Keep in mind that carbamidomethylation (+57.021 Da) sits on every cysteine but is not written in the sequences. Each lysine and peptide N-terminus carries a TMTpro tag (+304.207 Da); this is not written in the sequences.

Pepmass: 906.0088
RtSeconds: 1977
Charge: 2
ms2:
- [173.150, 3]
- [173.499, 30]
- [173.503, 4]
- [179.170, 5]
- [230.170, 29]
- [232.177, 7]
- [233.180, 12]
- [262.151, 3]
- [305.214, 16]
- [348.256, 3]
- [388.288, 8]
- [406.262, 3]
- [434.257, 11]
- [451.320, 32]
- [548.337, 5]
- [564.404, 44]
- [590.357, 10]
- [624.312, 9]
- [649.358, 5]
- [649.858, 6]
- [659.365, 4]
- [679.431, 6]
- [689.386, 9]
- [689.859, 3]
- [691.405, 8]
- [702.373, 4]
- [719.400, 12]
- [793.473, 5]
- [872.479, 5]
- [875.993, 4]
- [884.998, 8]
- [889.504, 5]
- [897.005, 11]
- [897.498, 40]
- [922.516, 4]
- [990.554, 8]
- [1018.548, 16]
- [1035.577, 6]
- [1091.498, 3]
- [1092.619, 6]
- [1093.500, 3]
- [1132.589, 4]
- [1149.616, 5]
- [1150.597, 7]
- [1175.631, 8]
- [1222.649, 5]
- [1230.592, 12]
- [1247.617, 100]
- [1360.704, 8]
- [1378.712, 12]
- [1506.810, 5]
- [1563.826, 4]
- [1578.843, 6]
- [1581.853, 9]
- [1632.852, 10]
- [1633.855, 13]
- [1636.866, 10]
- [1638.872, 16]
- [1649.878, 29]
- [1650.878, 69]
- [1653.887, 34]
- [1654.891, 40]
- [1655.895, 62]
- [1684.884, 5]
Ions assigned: 451.320 is y1; 564.404 is y2; 679.431 is y3; 793.473 is y4; 922.516 is y5; 1092.619 is y7; 689.386 is y9²⁺; 434.257 is b1; 590.357 is b2; 719.400 is b3; 889.504 is b5; 1018.548 is b6; 1132.589 is b7; 1247.617 is b8; 624.312 is b8²⁺; 1360.704 is b9; 702.373 is b3-NH3; 872.479 is b5-NH3; 1230.592 is b8-NH3; 406.262 is a1; 691.405 is a3; 990.554 is a6; 897.005 is precursor-H2O²⁺; 897.498 is precursor-NH3²⁺; 305.214 is whole tag
Candidate peptides:
* EREGLENDLK, 0.99
Mods: only the fixed ones | Theoretical neutral mass: 1810.0082 Da | Share of listed intensity explained: 44% | Bond coverage: 8 of 9 | Observed mass: 1810.003 Da | Residues whose order the peaks leave open: G4-L5

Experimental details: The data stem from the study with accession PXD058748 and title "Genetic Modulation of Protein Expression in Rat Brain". Material from Rattus norvegicus was analysed. The sample: material: whole brain. The protease here was trypsin. Which instrument and fragmentation? Orbitrap Fusion and HCD.